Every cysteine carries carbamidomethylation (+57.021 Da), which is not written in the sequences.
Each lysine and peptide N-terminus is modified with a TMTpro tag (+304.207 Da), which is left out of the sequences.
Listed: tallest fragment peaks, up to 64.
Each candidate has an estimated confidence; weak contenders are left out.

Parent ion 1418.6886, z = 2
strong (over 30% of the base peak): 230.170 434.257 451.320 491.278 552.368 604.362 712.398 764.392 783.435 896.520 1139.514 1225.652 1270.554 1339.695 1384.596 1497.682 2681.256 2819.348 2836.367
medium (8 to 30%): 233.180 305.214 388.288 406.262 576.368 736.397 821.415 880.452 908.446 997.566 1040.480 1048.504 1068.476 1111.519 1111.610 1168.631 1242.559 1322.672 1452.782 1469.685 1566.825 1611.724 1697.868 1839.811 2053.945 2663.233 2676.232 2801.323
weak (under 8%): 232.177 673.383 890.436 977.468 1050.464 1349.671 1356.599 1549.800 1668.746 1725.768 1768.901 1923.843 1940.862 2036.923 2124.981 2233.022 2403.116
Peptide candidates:
#1 EGICGSCAMNINGGNTLACTK: confident
Formula: C102[13C]14H196N30[15N]4O39S4
Matched intensity: 86%
Bonds covered: 20 of 20
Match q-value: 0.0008
Source protein: Succinate dehydrogenase [ubiquinone] iron-sulfur subunit, mitochondrial (SDHB, A0A9F2R9W7)
Order not fixed by the main ion series: none
Assignments:
- 305.214: whole tag
- 406.262: a1
- 434.257: b1
- 451.320: y1
- 491.278: b2
- 552.368: y2
- 576.368: a3
- 604.362: b3
- 712.398: y3
- 736.397: a4
- 764.392: b4
- 783.435: y4
- 821.415: b5
- 880.452: a6
- 890.436: b6-H2O
- 896.520: y5
- 908.446: b6
- 997.566: y6
- 1040.480: a7
- 1050.464: b7-H2O
- 1068.476: b7
- 1111.519: a8
- 1111.610: y7
- 1139.514: b8
- 1168.631: y8
- 1225.652: y9
- 1242.559: a9
- 1270.554: b9
- 1322.672: y10-NH3
- 1339.695: y10
- 1356.599: a10
- 1384.596: b10
- 1452.782: y11
- 1469.685: a11
- 1497.682: b11
- 1549.800: y12-NH3
- 1566.825: y12
- 1611.724: b12
- 1668.746: b13
- 1697.868: y13
- 1725.768: b14
- 1768.901: y14
- 1839.811: b15
- 1923.843: b16-NH3
- 1940.862: b16
- 2036.923: b17-NH3
- 2053.945: b17
- 2124.981: b18
- 2233.022: y18
- 2403.116: y20
- 2836.367: parent

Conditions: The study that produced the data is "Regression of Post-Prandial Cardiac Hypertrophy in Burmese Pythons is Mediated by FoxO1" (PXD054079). Derived from Python bivittatus. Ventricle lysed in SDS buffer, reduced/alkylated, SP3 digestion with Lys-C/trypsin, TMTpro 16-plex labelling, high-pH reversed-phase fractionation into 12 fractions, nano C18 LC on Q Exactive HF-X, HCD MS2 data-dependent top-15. The sample: material: heart ventricle tissue; mixed: pooled feeding timepoints (TMT multiplex). Protease used: trypsin. Run on Q Exactive HF-X. The peak lists were processed by MaxQuant, which moves fragments of known charge to their 1+ m/z.